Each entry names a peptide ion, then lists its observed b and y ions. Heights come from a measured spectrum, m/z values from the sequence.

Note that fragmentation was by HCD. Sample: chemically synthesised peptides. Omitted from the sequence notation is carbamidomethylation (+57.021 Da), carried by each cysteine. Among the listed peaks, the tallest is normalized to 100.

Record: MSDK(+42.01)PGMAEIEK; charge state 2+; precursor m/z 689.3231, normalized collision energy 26
147.113 5 y1
219.080 4 b2
276.155 2 y2
389.239 2 y3
437.721 2 y8^2
504.212 22 b4
518.282 2 y4
522.773 9 y9^2
580.287 4 y10^2
589.319 5 y5
623.803 4 y11^2
777.381 7 y7
874.434 100 y8
989.407 2 b9
1044.539 6 y9
1159.566 7 y10
1246.598 5 y11

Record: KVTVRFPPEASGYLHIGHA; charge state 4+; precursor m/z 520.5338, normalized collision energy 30
227.114 10 y2
228.171 7 b2
267.643 31 y5^2
284.135 21 y3
324.185 17 y6^2
397.219 28 y4
405.716 3 y7^2
414.758 7 b7^2
434.227 14 y8^2
450.226 10 y13^3
477.743 17 y9^2
513.262 17 y10^2
527.806 7 b9^2
534.278 48 y5
561.639 10 b15^3
563.324 7 b10^2
584.306 10 y16^3
599.333 3 b16^3
617.988 100 y17^3
626.309 17 y12^2
635.351 28 b12^2
647.362 21 y6
651.011 62 y18^3
664.027 7 b18^3
674.836 10 y13^2
716.883 21 b13^2
773.425 14 b14^2
810.426 7 y7
826.421 3 y15^2
867.447 10 y8
898.496 7 b16^2
954.479 10 y9
1025.516 7 y10
1251.612 3 y12

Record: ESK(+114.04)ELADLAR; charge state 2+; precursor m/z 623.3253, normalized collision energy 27
175.119 15 y1
246.156 18 y2
359.240 31 y3
459.220 19 b3
474.267 37 y4
515.288 50 y8^2
545.304 86 y5
558.804 18 y9^2
588.262 5 b4
658.388 89 y6
701.346 3 b5
772.384 3 b6
787.431 100 y7
1000.495 2 b8
1029.569 8 y8

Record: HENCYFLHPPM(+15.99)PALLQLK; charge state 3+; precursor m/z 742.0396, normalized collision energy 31
147.113 62 y1
260.197 49 y2
267.109 72 b2
352.626 2 b5^2
381.152 9 b3
388.255 12 y3
391.760 4 y7^2
426.161 3 b6^2
465.278 3 y8^2
501.340 12 y4
513.804 16 y9^2
541.182 16 b4
551.232 23 b8^2
562.331 100 y10^2
599.759 9 b9^2
614.424 7 y5
630.860 7 y11^2
685.461 3 y6
704.246 20 b5
721.803 35 b11^2
770.329 2 b12^2
782.513 36 y7
805.848 24 b13^2
851.314 38 b6
862.390 34 b14^2
918.932 21 b15^2
929.549 6 y8
964.398 73 b7
979.505 8 y16^2
982.961 7 b16^2
1026.602 13 y9
1039.503 3 b17^2
1044.026 7 y17^2
1101.457 54 b8
1123.654 34 y10
1198.510 3 b9
1260.713 3 y11

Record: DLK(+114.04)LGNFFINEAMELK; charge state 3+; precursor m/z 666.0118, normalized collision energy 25
147.113 9 y1
229.118 15 b2
260.197 11 y2
389.239 9 y3
471.256 32 b3
520.280 12 y4
584.340 18 b4
591.317 29 y5
720.360 20 y6
763.390 10 y13^2
834.403 100 y7
884.459 29 y14^2
902.473 33 b7
947.487 62 y8
1049.542 38 b8
1094.555 15 y9